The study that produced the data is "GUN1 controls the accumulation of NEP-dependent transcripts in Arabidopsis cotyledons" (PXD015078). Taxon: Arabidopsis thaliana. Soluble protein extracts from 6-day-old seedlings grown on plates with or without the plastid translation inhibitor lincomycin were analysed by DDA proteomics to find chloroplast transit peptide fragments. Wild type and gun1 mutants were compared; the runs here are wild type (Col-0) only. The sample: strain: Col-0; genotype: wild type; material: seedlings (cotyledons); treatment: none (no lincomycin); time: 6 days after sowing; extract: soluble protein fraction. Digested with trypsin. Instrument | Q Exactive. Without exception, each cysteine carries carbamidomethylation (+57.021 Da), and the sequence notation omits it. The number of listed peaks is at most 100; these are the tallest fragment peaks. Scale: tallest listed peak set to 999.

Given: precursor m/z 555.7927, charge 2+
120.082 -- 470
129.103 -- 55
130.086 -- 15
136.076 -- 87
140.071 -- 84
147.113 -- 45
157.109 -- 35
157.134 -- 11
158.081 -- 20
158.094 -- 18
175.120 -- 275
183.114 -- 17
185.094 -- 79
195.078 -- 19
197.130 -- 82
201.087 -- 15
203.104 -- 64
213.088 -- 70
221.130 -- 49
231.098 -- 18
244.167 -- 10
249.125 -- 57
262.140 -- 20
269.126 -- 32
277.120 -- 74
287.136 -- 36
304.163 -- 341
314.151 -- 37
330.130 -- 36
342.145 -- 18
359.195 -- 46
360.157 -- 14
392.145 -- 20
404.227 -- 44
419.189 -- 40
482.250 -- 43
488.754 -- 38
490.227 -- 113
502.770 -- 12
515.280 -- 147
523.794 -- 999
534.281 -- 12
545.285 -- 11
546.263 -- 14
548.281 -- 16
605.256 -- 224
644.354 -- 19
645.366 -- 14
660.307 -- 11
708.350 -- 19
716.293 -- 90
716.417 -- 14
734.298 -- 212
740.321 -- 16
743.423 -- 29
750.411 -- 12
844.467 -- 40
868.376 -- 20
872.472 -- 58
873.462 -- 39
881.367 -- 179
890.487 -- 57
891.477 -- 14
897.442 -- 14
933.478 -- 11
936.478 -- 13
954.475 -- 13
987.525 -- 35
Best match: RGM[Oxidation]LAYVER
ID confidence: 0.99
Other candidates: none
PTMs: oxidation on M3
Chemical formula: C47H79N15O14S
Monoisotopic mass: 1109.5652 Da
Mass error: +5.1 ppm
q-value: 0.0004
Precursor neutral mass: 1109.571 Da
Stretches of unproven order: L4-A5
Peak assignments: 136.076: imm. Y, 157.109: y(1)-H2O+, 158.094: y(1)-NH3+, 175.120: y(1)+, 287.136: y(2)-NH3+, 304.163: y(2)+, 523.794: prec-CH4SO++, 545.285: b(5)+, 548.281: y(4)-H2O+, 644.354: b(6)-CH4SO+, 708.350: b(6)+, 743.423: b(7)-CH4SO+, 750.411: y(6)+, 897.442: y(7)+, 936.478: b(8)+, 954.475: y(8)+